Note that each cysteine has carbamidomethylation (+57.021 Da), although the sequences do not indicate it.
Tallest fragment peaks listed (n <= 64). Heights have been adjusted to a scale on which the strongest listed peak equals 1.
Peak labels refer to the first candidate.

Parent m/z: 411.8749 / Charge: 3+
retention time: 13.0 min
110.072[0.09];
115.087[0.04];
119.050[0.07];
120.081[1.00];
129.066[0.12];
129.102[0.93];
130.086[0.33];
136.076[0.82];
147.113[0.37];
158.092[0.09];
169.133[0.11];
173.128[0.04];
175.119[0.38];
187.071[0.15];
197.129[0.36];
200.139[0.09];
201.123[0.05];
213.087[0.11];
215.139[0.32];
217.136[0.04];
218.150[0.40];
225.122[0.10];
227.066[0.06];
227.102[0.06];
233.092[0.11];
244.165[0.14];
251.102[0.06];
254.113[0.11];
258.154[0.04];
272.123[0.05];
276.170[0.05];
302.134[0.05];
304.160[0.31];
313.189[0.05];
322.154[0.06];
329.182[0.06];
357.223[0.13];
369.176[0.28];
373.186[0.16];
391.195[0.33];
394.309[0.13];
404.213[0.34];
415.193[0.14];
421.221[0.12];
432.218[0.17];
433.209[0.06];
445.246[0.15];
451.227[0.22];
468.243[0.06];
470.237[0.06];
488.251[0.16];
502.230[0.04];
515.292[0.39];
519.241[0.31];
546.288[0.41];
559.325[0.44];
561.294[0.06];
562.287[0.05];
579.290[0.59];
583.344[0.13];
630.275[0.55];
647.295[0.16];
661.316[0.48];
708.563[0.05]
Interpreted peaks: 120.08 immonium F, 129.10 y1-H2O, 630.28 y6-NH3, 218.15 y2, 147.11 y1, 404.21 y4, 391.20 b3, 130.09 y1-NH3, 519.24 y5, 488.25 b4, 373.19 b3-H2O, 647.30 y6, 200.14 y2-H2O, 329.18 y3-H2O, 470.24 b4-H2O, 276.17 b2, 201.12 y2-NH3
Matches:
* FKDPVQDGEAK (0.99)
Mods: none
Theoretical neutral mass: 1232.6037 Da
Precursor error: -0.7 ppm
From protein: H(+)-transporting two-sector ATPase (551093, A0A7M7II03)
Residues: 585-595
Observed mass: 1232.603 Da
Order taken from the database: F1-K2, G8-E9

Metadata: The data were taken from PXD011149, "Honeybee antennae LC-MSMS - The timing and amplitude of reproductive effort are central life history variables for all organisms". Sample source (organism): Apis mellifera. Proteins were digested with trypsin. The peptides were measured on Q Exactive.